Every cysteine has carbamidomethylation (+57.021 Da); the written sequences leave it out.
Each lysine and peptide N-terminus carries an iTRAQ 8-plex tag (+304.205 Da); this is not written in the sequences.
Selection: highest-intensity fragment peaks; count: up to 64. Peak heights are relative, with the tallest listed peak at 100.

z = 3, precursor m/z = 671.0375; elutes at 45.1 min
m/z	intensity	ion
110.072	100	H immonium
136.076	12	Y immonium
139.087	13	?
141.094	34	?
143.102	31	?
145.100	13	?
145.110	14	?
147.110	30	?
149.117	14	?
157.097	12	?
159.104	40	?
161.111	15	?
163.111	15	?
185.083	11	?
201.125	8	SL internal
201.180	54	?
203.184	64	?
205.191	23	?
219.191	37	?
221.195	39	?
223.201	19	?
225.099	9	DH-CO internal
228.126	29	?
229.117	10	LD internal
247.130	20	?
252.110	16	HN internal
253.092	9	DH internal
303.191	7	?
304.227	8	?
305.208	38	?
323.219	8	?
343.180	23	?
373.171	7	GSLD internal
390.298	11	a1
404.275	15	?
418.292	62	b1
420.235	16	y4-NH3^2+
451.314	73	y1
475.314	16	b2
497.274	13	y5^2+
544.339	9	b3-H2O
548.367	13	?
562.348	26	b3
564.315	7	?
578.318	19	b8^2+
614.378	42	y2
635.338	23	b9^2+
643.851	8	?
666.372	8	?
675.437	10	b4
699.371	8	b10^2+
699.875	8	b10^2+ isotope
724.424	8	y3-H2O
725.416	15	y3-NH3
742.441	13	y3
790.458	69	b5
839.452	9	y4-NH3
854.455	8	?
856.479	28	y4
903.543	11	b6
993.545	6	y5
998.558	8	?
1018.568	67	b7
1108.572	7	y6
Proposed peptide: LGSLDIDHNQYK (confident, 99%)
Molecular formula: C75[13C]14H143N23[15N]2O27
Calculated mass: 2010.0996 Da
Explained intensity: 52%
Cleavages seen: 11 of 11
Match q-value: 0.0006
Measured neutral mass: 2010.091 Da

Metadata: The sample originates from Sus scrofa domesticus. Recorded for this sample: run type: fraction series; strain: Duroc x Landrace x Large White crossbred; material: longissimus dorsi skeletal muscle; multiplexed diets: control (1.31% lysine), lysine deficiency (0.83% lysine), lysine rescue, pooled reference; fraction: 14. Protein digestion was performed with trypsin. Note that the data were acquired on Orbitrap Fusion with HCD fragmentation.